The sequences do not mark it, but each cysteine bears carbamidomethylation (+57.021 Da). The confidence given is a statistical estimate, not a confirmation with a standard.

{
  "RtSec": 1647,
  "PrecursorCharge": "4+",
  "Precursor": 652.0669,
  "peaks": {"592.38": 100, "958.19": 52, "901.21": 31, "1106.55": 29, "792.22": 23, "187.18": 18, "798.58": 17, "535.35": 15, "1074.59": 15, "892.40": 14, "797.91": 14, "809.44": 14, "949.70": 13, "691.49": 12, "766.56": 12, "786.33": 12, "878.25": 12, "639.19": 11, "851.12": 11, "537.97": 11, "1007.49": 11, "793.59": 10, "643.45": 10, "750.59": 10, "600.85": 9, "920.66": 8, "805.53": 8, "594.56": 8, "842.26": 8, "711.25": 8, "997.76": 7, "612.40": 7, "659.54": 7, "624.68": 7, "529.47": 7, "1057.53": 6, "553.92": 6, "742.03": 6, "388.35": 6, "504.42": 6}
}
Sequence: TIEMHHEEVPKAEPGDNVGFNVR
Match probability: 99%
PTMs: none; Formula: C112H173N33O37S; Calculated mass: 2604.2391 Da; Matched intensity: 68%; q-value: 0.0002; Residues whose order the peaks leave open: T1-I2, E3-M4, H6-E8, P10-E13, P14-D16, N21-R23
What each peak is: y3 +NVR = 388.35; y4 +F = 535.35; y5 +G = 592.38; y6 +V = 691.49; y7 +N = 805.53; y10 +PGD = 1074.59; y14 2+ = 750.59; y18 2+ = 997.76; y19 3+ +H = 711.25; y21 3+ +EM = 797.91; b5 = 612.40; b8 +HEE = 1007.49; b8 2+ = 504.42; b9 +V = 1106.55; b9 2+ = 553.92; b13 2+ = 766.56; b16 2+ +PGD = 901.21; b17 2+ +N = 958.19; b17 3+ = 639.19; a2 = 187.18; y10 2+ or b14-H2O 3+ = 537.97; b16-NH3 2+ or b16-H2O 2+ = 892.40

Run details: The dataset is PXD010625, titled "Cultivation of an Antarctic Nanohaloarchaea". Sample details: run type: fraction series; organism: Candidatus Nanohaloarchaeum antarcticus with Halorubrum lacusprofundi (enrichment co-culture); material: cells (whole cell protein extract); extract: SDS-PAGE gel slice, in-gel trypsin digest; fraction: gel slice 95-175 kDa. The digest was prepared with trypsin. Spectra were acquired on Orbitrap Fusion Lumos. MS2 resolution: low (0.5 m/z tolerance).